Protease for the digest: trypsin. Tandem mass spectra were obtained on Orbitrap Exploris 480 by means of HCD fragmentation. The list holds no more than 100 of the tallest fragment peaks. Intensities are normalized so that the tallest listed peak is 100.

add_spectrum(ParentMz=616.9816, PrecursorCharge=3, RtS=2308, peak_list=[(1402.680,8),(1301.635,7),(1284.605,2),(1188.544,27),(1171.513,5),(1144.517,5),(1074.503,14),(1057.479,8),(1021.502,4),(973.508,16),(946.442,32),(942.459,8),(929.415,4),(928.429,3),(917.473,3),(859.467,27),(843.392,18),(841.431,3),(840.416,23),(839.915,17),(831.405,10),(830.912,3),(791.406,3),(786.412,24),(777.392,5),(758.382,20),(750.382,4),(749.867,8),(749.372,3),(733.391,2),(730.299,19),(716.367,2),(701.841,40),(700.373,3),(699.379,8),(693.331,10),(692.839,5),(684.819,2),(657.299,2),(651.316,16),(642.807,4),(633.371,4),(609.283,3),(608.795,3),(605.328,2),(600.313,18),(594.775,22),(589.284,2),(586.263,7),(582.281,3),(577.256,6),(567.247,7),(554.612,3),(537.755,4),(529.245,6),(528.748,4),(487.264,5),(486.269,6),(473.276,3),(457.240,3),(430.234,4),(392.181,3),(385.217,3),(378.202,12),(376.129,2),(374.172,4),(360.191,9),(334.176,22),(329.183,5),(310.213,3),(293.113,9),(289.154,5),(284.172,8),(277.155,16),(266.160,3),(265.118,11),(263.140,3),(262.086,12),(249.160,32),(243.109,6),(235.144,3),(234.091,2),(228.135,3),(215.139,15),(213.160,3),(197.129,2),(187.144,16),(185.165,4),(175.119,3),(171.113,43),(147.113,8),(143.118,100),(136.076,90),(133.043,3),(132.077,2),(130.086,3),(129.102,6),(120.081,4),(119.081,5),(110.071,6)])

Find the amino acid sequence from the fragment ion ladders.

Since the precursor at m/z 616.9816 has charge 3+, its neutral mass is 1847.923 Da.

y ladder, starting at 19.018 for water plus a proton, read from the C-terminus:
y1 147.113: +128.095 = K
y2 284.172: +137.059 = H
y3 385.217: +101.045 = T
y4 486.269: +101.052 = T
y5 600.313: +114.044 = N
y6 699.379: +99.066 = V
y7 786.412: +87.033 = S
y8 946.442: +160.030 = C(+57.02)
y9 1074.503: +128.061 = Q
y10 1188.544: +114.041 = N
y11 1301.635: +113.091 = L/I
y12 1402.680: +101.045 = T
Delta mass, final y ion to intact peptide (MH+): 446.25 = residues not identified by this step

Stepping through the b ions from the N-terminus, beginning from a proton (1.007):
b2 171.113: +170.106 = a gap consistent with A + V, or G + L/I
b3 334.176: +163.063 = Y

Between the cleavages of b 334.176 and y 1402.680, by the precursor mass: 113.08 = L/I

That gives <gap 170.106>YLTLNQC(cam)SVNTTHK; these steps do not settle the rest. Mass does not tell L from I, so L stands for either.

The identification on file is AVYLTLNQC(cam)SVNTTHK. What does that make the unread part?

- AV: calculated 170.106, observed 170.106
Peptide mass: 1847.920 Da (calculated).

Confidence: confident
Annotation:
ion	m/z
H immonium	110.07
y1-H2O	129.10
y1-NH3	130.09
C(cam) immonium	133.04
Y immonium	136.08
a2	143.12
y1	147.11
b2	171.11
internal LT-CO	187.14
internal LT-H2O	197.13
internal LT	215.14
internal LN	228.14
internal VY-CO	235.14
internal NQ	243.11
internal YL-CO	249.16
internal VY	263.14
y2-H2O	266.16
internal YL	277.16
y2	284.17
internal TLN	329.18
b3	334.18
internal YLT-H2O	360.19
internal QC(cam)S	376.13
internal YLT	378.20
y3	385.22
internal TLNQ	457.24
y4	486.27
y9-H2O++	528.75
y9-NH3++	529.25
y9++	537.76
y10-NH3++	586.26
y10++	594.78
y5	600.31
y11-NH3++	642.81
y11++	651.32
y12-H2O++	692.84
y12-NH3++	693.33
y6	699.38
y12++	701.84
y13-H2O++	749.37
y13-NH3++	749.87
y13++	758.38
y7	786.41
y14-H2O++	830.91
y14-NH3++	831.41
y14++	839.92
y14++ M+1	840.42
y8-H2O	928.43
y8-NH3	929.42
y8	946.44
y9-NH3	1057.48
y9	1074.50
y10-NH3	1171.51
y10	1188.54
y11-NH3	1284.61
y11	1301.64
y12	1402.68